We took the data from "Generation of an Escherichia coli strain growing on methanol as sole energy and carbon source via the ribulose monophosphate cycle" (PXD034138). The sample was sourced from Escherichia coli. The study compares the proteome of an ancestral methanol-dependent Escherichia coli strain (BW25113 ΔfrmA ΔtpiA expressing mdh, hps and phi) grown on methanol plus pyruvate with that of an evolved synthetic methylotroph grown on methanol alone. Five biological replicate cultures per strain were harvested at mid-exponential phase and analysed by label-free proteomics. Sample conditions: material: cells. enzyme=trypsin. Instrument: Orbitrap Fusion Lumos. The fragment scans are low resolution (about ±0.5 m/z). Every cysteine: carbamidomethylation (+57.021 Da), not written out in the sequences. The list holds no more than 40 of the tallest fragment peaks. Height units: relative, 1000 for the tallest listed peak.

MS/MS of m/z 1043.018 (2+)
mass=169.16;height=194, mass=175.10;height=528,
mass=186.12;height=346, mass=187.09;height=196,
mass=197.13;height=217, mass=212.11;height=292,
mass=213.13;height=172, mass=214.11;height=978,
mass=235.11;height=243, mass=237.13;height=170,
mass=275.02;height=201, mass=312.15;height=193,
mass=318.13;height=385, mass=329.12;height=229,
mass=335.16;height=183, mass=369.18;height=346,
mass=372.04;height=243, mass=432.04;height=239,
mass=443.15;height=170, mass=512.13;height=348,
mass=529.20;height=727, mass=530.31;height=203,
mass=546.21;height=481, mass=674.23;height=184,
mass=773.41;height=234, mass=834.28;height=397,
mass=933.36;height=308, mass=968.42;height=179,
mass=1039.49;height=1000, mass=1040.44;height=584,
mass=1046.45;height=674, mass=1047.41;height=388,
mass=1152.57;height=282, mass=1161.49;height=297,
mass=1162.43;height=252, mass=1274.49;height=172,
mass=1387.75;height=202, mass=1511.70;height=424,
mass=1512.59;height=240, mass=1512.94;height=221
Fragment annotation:
175.10 → y1 +R
335.16 → y2 +C
546.21 → y4 +PN
674.23 → y6 +GA
834.28 → y7 +C
933.36 → y8 +V
1046.45 → y9 +I
1161.49 → y10 +D
1274.49 → y11 +L
1387.75 → y12 +L
214.11 → b2 +VN
1039.49 → b10
1152.57 → b11 +I
318.13 → y2-NH3
432.04 → y3-NH3
529.20 → y4-NH3
197.13 → b2-NH3
186.12 → a2
530.31 → y4-NH3 iso1
1040.44 → b10 iso1
1047.41 → y9 iso1
1162.43 → y10 iso1
Top hit: VNVGGDRLLDIVCGAPNCR (0.99)
Chemical formula: C85H145N29O28S2
Calculated mass: 2084.0255 Da
Share of listed intensity explained: 68%
Bond coverage: 11 of 18
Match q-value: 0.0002
From protein: Phenylalanine--tRNA ligase beta subunit (pheT, Q8XE32)
Location: 67-85
Taxon: Escherichia coli
Observed mass: 2084.021 Da